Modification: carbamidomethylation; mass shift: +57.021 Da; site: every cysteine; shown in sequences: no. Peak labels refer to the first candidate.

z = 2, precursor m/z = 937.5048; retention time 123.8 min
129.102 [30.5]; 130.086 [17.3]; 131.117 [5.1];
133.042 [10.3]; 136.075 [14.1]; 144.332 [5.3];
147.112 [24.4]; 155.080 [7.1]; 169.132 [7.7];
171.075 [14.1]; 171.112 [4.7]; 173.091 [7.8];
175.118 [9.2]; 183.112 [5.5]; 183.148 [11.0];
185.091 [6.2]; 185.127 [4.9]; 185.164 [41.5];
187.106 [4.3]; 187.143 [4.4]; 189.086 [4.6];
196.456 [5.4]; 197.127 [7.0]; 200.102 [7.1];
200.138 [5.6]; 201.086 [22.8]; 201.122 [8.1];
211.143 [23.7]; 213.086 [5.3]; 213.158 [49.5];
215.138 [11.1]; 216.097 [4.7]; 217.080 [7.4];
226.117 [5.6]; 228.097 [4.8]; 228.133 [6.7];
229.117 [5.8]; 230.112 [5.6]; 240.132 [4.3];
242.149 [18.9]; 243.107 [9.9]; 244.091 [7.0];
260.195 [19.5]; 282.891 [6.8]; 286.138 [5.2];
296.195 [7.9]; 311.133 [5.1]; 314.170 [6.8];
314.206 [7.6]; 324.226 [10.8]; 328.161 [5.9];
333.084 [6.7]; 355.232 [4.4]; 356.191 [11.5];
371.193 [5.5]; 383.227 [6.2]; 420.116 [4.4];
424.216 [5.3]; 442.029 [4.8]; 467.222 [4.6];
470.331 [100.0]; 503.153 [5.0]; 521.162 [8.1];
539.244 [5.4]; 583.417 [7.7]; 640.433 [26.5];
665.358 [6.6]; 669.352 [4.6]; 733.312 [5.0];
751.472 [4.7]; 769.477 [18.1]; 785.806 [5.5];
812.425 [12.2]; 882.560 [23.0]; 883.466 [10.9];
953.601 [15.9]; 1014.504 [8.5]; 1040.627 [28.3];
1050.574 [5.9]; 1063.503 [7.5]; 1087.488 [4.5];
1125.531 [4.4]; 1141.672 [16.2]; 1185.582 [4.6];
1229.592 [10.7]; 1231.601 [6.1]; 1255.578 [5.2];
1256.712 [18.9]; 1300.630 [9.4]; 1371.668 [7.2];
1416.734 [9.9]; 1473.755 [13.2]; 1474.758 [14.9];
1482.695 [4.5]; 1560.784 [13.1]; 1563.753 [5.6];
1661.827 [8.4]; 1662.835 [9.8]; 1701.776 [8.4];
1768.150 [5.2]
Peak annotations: 147.112 is y1; 260.195 is y2; 470.331 is y4; 583.417 is y5; 640.433 is y6; 769.477 is y7; 882.560 is y8; 953.601 is y9; 1040.627 is y10; 1141.672 is y11; 1256.712 is y12; 1416.734 is y13; 1473.755 is y14; 1560.784 is y15; 1661.827 is y16; 213.158 is b2; 314.206 is b3; 733.312 is b7; 129.102 is y1-H2O; 130.086 is y1-NH3; 751.472 is y7-H2O; 296.195 is b3-H2O; 383.227 is b4-H2O; 185.164 is a2; 171.075 is int(TS-H2O); 171.112 is int(GL); 183.148 is int(LP-CO); 185.127 is int(AL); 187.143 is int(LT-CO); 189.086 is int(TS); 197.127 is int(LT-H2O); 211.143 is int(LP); 215.138 is int(LT); 217.080 is int(DT); 314.170 is int(ALE); 324.226 is int(LPL); 333.084 is int(GCD); 371.193 is int(ALEG); 420.116 is int(SGCD); 133.042 is immonium C(cam); 1474.758 is y14 isotope; 1662.835 is y16 isotope
Match: VLTSGCDTSALEGLPLIK [0.99]
Formula: C81H140N20O28S; Monoisotopic mass: 1872.9867 Da; Precursor error: +4.5 ppm; Intensity explained: 62%; Backbone bonds with an ion: 15 of 17; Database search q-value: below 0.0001; Taxon: Sparus aurata; Measured neutral mass: 1872.995 Da

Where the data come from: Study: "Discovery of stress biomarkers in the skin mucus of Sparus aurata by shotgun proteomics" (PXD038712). organism=Sparus aurata. The sample: material: skin mucus; treatment: hypoxia. Cleavage enzyme: trypsin. The spectra were recorded on Q Exactive.